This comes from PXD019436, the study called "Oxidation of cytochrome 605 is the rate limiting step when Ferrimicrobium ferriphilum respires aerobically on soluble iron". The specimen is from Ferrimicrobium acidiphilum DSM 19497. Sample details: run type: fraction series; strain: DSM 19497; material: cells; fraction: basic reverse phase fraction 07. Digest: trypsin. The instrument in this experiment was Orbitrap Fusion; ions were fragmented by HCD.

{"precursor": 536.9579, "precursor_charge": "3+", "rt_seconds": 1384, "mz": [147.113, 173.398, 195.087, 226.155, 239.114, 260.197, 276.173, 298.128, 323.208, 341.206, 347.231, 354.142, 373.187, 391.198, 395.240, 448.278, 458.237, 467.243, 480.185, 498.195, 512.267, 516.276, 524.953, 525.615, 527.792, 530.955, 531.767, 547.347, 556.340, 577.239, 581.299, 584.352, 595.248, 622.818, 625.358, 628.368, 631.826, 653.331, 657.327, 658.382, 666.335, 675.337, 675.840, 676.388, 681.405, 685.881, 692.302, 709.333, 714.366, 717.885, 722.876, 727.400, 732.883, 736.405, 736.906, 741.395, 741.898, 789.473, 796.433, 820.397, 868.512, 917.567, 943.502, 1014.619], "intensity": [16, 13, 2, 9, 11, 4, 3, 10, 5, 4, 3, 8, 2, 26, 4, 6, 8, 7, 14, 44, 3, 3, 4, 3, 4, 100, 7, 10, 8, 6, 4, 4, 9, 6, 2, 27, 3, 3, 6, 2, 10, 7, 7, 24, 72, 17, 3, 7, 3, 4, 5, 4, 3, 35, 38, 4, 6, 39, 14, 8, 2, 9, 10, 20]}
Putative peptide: HTN(deam)SGPPKLEVTSIK (99%)
Modifications: deamidation on N3; Chemical formula: C70H117N19O24; Calculated mass: 1607.8519 Da; Mass error: -0.0 ppm; Share of listed intensity explained: 73%; Bond coverage: 13 of 14; Source protein: Uncharacterized protein (FEAC_28420, A0A0D8FT56); Measured neutral mass: 1607.852 Da; Order not fixed by the main ion series: S4-G5
Assigned peaks:
147.11 → y1
260.20 → y2
347.23 → y3
448.28 → y4
547.35 → y5
676.39 → y6
789.47 → y7
395.24 → y7 2+
917.57 → y8
1014.62 → y9
556.34 → y10 2+
628.37 → y12 2+
685.88 → y13 2+
736.41 → y14 2+
239.11 → b2
354.14 → b3
498.20 → b5
595.25 → b6
298.13 → b6 2+
692.30 → b7
820.40 → b8
467.24 → b9 2+
531.77 → b10 2+
581.30 → b11 2+
631.83 → b12 2+
675.34 → b13 2+
658.38 → y6-H2O
727.40 → y14-H2O 2+
480.19 → b5-H2O
577.24 → b6-H2O
458.24 → b9-H2O 2+
622.82 → b12-H2O 2+
666.34 → b13-H2O 2+
722.88 → b14-H2O 2+
530.96 → parent-H2O 3+
226.16 → internal-PK
323.21 → internal-PPK
675.84 → b13 2+ 13C
736.91 → y14 2+ 13C